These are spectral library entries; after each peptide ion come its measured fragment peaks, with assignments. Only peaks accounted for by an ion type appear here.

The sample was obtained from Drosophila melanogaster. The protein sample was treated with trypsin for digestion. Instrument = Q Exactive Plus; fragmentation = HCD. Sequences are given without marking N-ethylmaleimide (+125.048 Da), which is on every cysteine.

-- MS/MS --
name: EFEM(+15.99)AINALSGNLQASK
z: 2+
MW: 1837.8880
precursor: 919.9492
idx | m/z (Th) | intensity | label
:--- | :--- | :--- | :---
1 | 129.102 | 1.000 | y1-H2O
2 | 147.113 | 0.180 | y1
3 | 288.156 | 0.249 | y3-NH3
4 | 535.186 | 0.244 | b4-H2O
5 | 606.223 | 0.220 | b5-H2O
6 | 717.393 | 0.181 | y7
7 | 804.422 | 0.396 | y8
8 | 917.506 | 0.317 | y9
9 | 988.539 | 0.233 | y10
10 | 1102.587 | 0.668 | y11
11 | 1215.668 | 0.295 | y12
12 | 1286.707 | 0.178 | y13
Reliability: secure

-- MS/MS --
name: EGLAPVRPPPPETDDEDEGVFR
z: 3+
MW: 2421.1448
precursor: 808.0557
idx | m/z (Th) | intensity | label
:--- | :--- | :--- | :---
1 | 169.061 | 0.038 | b2-H2O
2 | 169.133 | 0.037 | int. PV-CO
3 | 187.071 | 0.139 | b2
4 | 197.129 | 0.048 | int. PV
5 | 282.145 | 0.145 | b3-H2O
6 | 300.156 | 0.194 | b3
7 | 343.197 | 0.038 | a4
8 | 353.185 | 0.054 | b4-H2O
9 | 353.205 | 0.048 | b7-H2O²⁺
10 | 353.229 | 0.059 | int. PVR
11 | 371.193 | 0.052 | b4
12 | 401.732 | 0.045 | b8-H2O²⁺
13 | 459.264 | 0.035 | b9²⁺
14 | 478.278 | 0.058 | y4
15 | 507.791 | 0.040 | b10²⁺
16 | 607.320 | 0.084 | y5
17 | 705.404 | 0.067 | b7-H2O
18 | 722.348 | 0.050 | y6
19 | 723.414 | 0.040 | b7
20 | 753.326 | 0.038 | y13²⁺
21 | 850.375 | 0.073 | y15²⁺
22 | 928.427 | 0.068 | y16²⁺
23 | 966.415 | 0.078 | y8
24 | 1017.483 | 0.089 | y18-H2O²⁺
25 | 1026.487 | 1.000 | y18²⁺
26 | 1062.006 | 0.250 | y19²⁺
27 | 1081.443 | 0.065 | y9
28 | 1182.493 | 0.078 | y10
29 | 1408.585 | 0.104 | y12
30 | 1505.641 | 0.036 | y13
31 | 1699.742 | 0.035 | y15
Reliability: secure